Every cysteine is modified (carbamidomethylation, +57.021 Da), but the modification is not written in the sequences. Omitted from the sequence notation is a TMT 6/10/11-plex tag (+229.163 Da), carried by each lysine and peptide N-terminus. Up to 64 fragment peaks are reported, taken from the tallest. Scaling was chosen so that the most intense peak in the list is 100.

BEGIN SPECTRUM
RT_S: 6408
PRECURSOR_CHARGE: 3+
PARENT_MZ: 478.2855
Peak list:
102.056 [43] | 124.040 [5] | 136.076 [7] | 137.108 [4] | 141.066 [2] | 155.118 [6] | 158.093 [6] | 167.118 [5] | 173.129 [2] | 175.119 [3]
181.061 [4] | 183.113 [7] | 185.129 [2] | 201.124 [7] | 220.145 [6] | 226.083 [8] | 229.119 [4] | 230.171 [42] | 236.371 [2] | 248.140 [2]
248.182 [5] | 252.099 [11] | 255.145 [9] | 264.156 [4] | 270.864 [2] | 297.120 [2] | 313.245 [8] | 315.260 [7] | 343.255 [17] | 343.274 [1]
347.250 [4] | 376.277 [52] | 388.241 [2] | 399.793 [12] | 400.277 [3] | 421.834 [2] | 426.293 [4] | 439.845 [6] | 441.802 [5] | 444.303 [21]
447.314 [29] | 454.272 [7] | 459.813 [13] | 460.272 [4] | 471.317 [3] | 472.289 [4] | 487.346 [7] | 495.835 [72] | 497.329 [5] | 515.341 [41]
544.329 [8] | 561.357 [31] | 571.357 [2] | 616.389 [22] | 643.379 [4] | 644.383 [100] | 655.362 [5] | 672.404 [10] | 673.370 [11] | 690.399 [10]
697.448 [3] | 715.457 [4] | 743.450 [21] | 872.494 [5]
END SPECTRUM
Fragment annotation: y1 (376.277), y2 (447.314), y3 (561.357), y4 (690.399), b1 (343.255), b2 (444.303), b3 (515.341), b4 (644.383), b5 (743.450), b6 (872.494), y3-17 (544.329), y4-17 (673.370), b2-18 (426.293), b3-18 (497.329), a1 (315.260), a3 (487.346), a4 (616.389), a5 (715.457), internal-EV-28 (201.124), internal-EV (229.119), imm E (102.056), tag ion (230.171)
Best match: LTAEVENAK
Posterior probability: 99%
Modified residues: only the fixed ones; Monoisotopic mass: 1431.8339 Da; Backbone bonds with an ion: 8 of 8

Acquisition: Protein cleavage by trypsin. Acquisition was done on Q Exactive HF.